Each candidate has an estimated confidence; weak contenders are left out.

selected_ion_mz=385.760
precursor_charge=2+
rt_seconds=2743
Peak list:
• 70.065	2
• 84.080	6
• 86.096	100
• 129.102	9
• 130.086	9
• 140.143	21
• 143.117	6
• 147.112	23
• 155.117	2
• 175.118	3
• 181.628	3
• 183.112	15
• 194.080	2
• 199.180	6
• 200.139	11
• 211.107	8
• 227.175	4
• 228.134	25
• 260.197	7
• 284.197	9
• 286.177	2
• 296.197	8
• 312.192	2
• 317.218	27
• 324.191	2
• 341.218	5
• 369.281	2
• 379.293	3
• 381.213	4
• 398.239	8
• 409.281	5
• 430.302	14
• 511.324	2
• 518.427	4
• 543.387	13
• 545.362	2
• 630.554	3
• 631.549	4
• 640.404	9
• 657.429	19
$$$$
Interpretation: LNLIGIK - 0.99
Modified residues: none | Formula: C36H67N9O9 | Bonds covered: 6 of 6 | Species: Arabidopsis thaliana | Observed mass: 769.505 Da
Identified fragments: immonium K-NH3 at 84.080; immonium L/I at 86.096; y1-H2O at 129.102; y1-NH3 at 130.086; y1 at 147.112; int(LI-CO) at 199.180; a2 at 200.139; b2-NH3 at 211.107; int(LI) at 227.175; b2 at 228.134; y2 at 260.197; int(LIG) at 284.197; y3 at 317.218; b3-NH3 at 324.191; b3 at 341.218; int(NLIG) at 398.239; y4 at 430.302; b5 at 511.324; y5 at 543.387; y6-NH3 at 640.404; y6 at 657.429

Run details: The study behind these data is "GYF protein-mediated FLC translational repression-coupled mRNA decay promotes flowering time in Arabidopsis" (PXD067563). The sample was sourced from Arabidopsis thaliana. The peptides result from digestion with trypsin. Fragmentation by HCD; spectra measured on Orbitrap Eclipse.